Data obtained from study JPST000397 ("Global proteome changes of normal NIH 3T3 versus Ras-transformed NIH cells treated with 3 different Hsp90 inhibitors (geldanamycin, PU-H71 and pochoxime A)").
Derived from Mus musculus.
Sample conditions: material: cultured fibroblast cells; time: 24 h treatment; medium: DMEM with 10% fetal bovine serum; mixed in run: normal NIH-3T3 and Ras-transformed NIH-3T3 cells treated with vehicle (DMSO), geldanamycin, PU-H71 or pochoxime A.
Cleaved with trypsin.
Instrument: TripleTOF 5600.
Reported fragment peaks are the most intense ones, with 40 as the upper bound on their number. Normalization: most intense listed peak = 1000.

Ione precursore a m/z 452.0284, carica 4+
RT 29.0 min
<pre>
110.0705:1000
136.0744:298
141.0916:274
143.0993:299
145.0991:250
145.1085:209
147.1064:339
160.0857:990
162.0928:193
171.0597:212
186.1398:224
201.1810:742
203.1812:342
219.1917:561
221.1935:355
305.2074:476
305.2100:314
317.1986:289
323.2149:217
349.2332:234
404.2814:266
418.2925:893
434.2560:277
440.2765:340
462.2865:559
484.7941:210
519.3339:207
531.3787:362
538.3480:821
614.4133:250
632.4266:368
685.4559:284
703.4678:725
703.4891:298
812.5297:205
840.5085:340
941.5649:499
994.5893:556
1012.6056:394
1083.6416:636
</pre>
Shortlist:
  (itraq8)-LLTAHTAAALSK(itraq8)	0.99
Order not shown by the fragments: H5-T6, A9-L10, S11-K12
Annotated peaks: 110.0705 = immonium H, 305.2100 = whole tag, 418.2925 = b1, 462.2865 = b6-H2O++, 531.3787 = b2, 538.3480 = y2, 614.4133 = b3-H2O, 632.4266 = b3, 685.4559 = b4-H2O, 703.4678 = b4, 941.5649 = b6, 994.5893 = b7-H2O, 1012.6056 = b7, 1083.6416 = b8